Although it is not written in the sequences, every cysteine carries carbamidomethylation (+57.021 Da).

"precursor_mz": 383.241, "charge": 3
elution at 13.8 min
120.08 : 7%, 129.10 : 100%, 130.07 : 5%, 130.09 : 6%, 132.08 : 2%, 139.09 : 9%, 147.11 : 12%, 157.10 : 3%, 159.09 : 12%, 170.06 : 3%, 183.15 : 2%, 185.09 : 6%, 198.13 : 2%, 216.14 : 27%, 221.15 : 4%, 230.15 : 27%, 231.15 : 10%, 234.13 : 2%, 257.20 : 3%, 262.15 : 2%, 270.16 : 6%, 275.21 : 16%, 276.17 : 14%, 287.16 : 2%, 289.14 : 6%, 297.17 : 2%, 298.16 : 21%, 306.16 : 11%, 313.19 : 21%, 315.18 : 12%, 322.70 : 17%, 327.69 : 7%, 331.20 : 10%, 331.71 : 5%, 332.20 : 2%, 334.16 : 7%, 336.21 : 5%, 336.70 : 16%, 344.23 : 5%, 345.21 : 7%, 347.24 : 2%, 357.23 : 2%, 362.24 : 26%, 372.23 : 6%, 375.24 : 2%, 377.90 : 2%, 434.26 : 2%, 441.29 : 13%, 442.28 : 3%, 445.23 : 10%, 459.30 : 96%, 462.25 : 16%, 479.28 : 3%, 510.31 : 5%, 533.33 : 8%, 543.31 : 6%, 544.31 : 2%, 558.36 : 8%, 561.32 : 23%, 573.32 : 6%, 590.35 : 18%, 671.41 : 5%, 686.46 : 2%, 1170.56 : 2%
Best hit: KWFKVPSKK (confidence 99%)
Mods: none
Elemental formula: C57H90N14O11
Monoisotopic mass: 1146.6913 Da
Protein match: PHD finger protein 20-like protein 1 (PHF20L1, A8MW92)
Neutral mass: 1146.701 Da
Order taken from the database: none
Peaks accounted for: 120.08 is immonium F; 129.10 is y1-H2O; 130.09 is y1-NH3; 147.11 is y1; 157.10 is internal PS-CO; 159.09 is immonium W; 185.09 is internal PS; 198.13 is internal SK-H2O; 216.14 is internal SK; 221.15 is y4-H2O 2+; 230.15 is y4 2+; 257.20 is y2-H2O; 275.21 is y2; 276.17 is internal FK; 287.16 is b4-NH3 2+; 297.17 is b2-H2O; 298.16 is b2-NH3; 306.16 is internal WF-CO; 313.19 is internal PSK; 315.18 is b2; 334.16 is internal WF; 336.21 is b5-H2O 2+; 336.70 is b5-NH3 2+; 344.23 is y3-H2O; 345.21 is b5 2+; 362.24 is y3; 375.24 is internal FKV; 434.26 is a3; 441.29 is y4-H2O; 445.23 is b3-NH3; 459.30 is y4; 462.25 is b3; 510.31 is y8 2+; 558.36 is y5; 561.32 is internal WFKV; 573.32 is b4-NH3; 590.35 is b4; 671.41 is b5-H2O; 686.46 is y6

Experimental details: In terms of species, the sample is from Homo sapiens. The sample was digested using trypsin. The fragments were produced by HCD.